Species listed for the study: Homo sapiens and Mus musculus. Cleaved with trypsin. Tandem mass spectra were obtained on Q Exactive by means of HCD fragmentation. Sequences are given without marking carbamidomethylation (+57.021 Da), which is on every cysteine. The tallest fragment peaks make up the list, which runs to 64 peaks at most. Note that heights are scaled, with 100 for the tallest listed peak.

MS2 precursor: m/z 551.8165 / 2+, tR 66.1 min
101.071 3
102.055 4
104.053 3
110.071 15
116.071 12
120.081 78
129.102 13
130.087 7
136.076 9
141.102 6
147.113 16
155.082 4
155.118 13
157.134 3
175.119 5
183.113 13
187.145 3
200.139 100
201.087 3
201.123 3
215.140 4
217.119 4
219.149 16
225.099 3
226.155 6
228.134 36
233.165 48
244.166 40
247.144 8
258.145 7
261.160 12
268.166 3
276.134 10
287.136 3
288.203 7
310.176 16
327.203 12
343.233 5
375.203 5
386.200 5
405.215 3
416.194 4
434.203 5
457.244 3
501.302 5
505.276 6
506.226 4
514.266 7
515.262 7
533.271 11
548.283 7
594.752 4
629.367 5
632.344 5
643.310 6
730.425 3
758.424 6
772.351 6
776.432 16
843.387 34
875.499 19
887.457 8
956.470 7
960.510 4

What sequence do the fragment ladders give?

Precursor neutral mass is 1101.618 Da (m/z 551.8165, charge state 2+).

The y-ion series, read from the C-terminus, with a start of 19.018 (water plus a proton):
y1 147.113: +128.095 = K
y2 244.166: +97.053 = P
y3 343.233: +99.067 = V
y5 501.302: +158.069 = a gap that could be A + S, or G + T
y6 629.367: +128.065 = Q
y7 776.432: +147.065 = F
y8 875.499: +99.067 = V
Delta mass, final y ion to intact peptide (MH+): 227.13 = a gap that could be A + R, or L/I + N, or Q + V

b series, N-terminal residue first, counted from a proton (1.007):
b2 228.134: +227.127 = a gap that could be A + R, or L/I + N, or Q + V
b3 327.203: +99.069 = V

Reading, N- to C-terminus: <227.127>VFQ<158.069>VPK (unresolved stretches are given as masses).

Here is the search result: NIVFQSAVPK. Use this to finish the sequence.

NI accounts for the 227.127 gap (calc. 227.127).
SA accounts for the 158.069 gap (calc. 158.069).
Its calculated mass is 1101.618 Da, and the precursor gives 1101.618.

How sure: confident
What each peak is:
101.071: immonium Q
120.081: immonium F
129.102: y1-H2O
130.087: y1-NH3
147.113: y1
200.139: a2
219.149: VF-CO internal
226.155: y2-H2O
228.134: b2
244.166: y2
247.144: VF internal
258.145: SAV internal
268.166: AVP internal
276.134: FQ internal
287.136: QSA internal
310.176: b3-NH3
327.203: b3
343.233: y3
375.203: VFQ internal
434.203: FQSA internal
457.244: b4-NH3
501.302: y5
629.367: y6
758.424: y7-H2O
776.432: y7
875.499: y8